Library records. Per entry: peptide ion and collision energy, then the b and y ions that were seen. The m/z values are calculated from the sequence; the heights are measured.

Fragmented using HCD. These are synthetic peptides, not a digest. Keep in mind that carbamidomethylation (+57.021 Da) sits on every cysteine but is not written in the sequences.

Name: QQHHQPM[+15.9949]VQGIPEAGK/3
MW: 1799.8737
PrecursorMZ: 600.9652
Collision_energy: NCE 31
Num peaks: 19
147.113 244 y1
204.134 423 y2
266.125 105 b4 2+
275.171 430 y3
330.154 53 b5 2+
394.183 130 b3
452.198 31 b7 2+
501.267 999 y5
501.732 174 b8 2+
531.242 170 b4
565.762 77 b9 2+
571.797 150 y11 2+
594.272 50 b10 2+
659.301 168 b5
671.372 436 y7
704.356 56 y13 2+
799.431 167 y8
898.499 303 y9
1142.587 121 y11

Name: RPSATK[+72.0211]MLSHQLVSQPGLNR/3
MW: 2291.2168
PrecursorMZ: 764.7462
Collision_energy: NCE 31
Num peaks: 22
175.119 999 y1
357.201 201 b6 2+
459.267 106 y4
513.278 152 b5
556.315 298 y10 2+
556.320 298 y5
591.308 137 b10 2+
624.844 93 y11 2+
668.360 126 y12 2+
684.379 99 y6
711.880 84 b12 2+
771.411 417 y7
790.422 74 y14 2+
804.930 24 b14 2+
844.435 173 b7
870.479 337 y8
917.486 8 b16 2+
957.519 97 b8
983.563 341 y9
1044.551 109 b9
1111.622 220 y10
1248.681 30 y11

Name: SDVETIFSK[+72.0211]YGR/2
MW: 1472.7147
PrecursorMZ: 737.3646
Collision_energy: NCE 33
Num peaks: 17
175.119 112 y1
203.066 139 b2
232.140 85 y2
302.135 185 b3
395.204 121 y3
415.214 19 y6 2+
431.177 72 b4
532.225 66 b5
540.266 8 b9 2+
595.320 113 y4
645.309 6 b6
682.352 376 y5
829.420 999 y6
942.504 367 y7
1043.552 566 y8
1172.595 327 y9
1271.663 35 y10

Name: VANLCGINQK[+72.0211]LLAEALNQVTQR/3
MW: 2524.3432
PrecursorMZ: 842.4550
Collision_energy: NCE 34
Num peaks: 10
171.113 116 b2
175.119 999 y1
285.156 321 b3
303.178 110 y2
404.225 174 y3
745.395 152 y6
858.479 161 y7
1058.559 280 y9
1129.596 361 y10
1242.680 142 y11

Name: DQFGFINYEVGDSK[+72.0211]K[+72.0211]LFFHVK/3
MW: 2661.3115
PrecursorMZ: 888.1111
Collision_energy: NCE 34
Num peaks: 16
147.113 351 y1
244.093 999 b2
246.181 145 y2
383.240 353 y3
391.161 126 b3
448.183 86 b4
530.309 281 y4
677.377 371 y5
774.925 109 y12 2+
990.577 179 y7
1190.693 115 y8
1277.725 200 y9
1392.752 206 y10
1449.774 754 y11
1548.842 381 y12
1677.885 104 y13

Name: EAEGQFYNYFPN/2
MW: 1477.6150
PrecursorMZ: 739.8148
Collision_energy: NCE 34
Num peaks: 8
133.061 74 y1
201.087 45 b2
230.114 999 y2
330.130 16 b3
377.182 41 y3
515.210 23 b5
662.278 23 b6
939.384 21 b8

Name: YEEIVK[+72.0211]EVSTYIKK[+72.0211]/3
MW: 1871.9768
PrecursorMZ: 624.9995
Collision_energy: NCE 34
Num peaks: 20
110.071 93 y1 2+
219.134 31 y1
293.113 535 b2
312.192 18 y4 2+
347.229 999 y2
417.716 119 b6 2+
422.156 628 b3
460.313 382 y3
535.240 417 b4
620.345 27 y9 2+
623.376 399 y4
625.811 31 b10 2+
634.308 280 b5
724.424 326 y5
811.456 928 y6
834.424 163 b6
910.524 241 y7
963.467 145 b7
1039.567 192 y8
1239.683 39 y9

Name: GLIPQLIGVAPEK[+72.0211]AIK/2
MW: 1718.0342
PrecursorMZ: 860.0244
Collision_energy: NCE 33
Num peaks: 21
147.113 74 y1
171.113 89 b2
260.197 37 y2
284.197 63 b3
331.234 52 y3
381.250 21 b4
464.279 21 y8 2+
509.308 137 b5
531.350 133 y4
622.392 110 b6
660.393 22 y5
718.430 94 y13 2+
735.476 23 b7
757.445 583 y6
828.483 468 y7
927.551 125 y8
984.572 999 y9
1097.656 524 y10
1210.741 364 y11
1338.799 28 y12
1435.852 196 y13

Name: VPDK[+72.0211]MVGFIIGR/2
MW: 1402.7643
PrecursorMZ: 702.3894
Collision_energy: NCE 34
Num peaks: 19
175.119 241 y1
197.128 105 b2
232.140 228 y2
312.155 102 b3
345.224 157 y3
458.309 165 y4
512.271 149 b4
546.815 32 y9 2+
605.377 111 y5
643.312 224 b5
652.855 640 y11 2+
662.398 999 y6
742.380 28 b6
761.467 856 y7
892.507 858 y8
946.470 30 b8
1092.623 439 y9
1207.650 738 y10
1304.703 171 y11

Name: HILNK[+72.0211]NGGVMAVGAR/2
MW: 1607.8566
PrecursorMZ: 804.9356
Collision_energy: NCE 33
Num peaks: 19
175.119 362 y1
251.150 491 b2
303.178 92 y3
364.234 77 b3
402.246 27 y4
473.283 58 y5
478.277 58 b4
604.316 66 b11 2+
604.324 66 y6
678.393 33 b5
760.413 37 y8
792.436 34 b6
817.435 193 y9
931.478 246 y10
1005.548 42 b9
1131.594 164 y11
1245.637 371 y12
1358.721 999 y13
1471.805 140 y14

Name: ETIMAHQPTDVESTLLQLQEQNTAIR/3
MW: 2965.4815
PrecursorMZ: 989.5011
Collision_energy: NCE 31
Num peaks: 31
175.119 999 y1
231.098 31 b2
288.203 123 y2
359.240 50 y3
416.220 21 y7 2+
460.288 69 y4
475.222 46 b4
480.249 45 y8 2+
574.331 57 y5
612.290 73 b11 2+
676.811 51 b12 2+
683.318 25 b6
702.389 293 y6
720.327 39 b13 2+
811.377 99 b7
827.393 45 b15 2+
831.432 134 y7
908.429 17 b8
959.490 217 y8
1004.506 5 b18 2+
1009.477 33 b9
1072.575 141 y9
1142.593 36 y20 2+
1197.086 13 b21 2+
1200.633 84 y10
1223.573 15 b11
1246.641 30 y22 2+
1313.717 45 y11
1540.695 34 b14
1653.779 4 b15
1766.863 9 b16

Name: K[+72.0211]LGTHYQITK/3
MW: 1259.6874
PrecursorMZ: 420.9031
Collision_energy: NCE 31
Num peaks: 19
147.113 484 y1
248.160 80 y2
305.171 209 b5 2+
314.207 44 b2
361.245 28 y3
395.216 110 y6 2+
445.740 32 y7 2+
450.732 18 b7 2+
472.277 40 b4
474.251 282 y8 2+
489.303 55 y4
530.793 84 y9 2+
557.798 38 b9 2+
609.336 999 b5
652.366 45 y5
772.399 7 b6
789.425 34 y6
900.457 24 b7
947.495 5 y8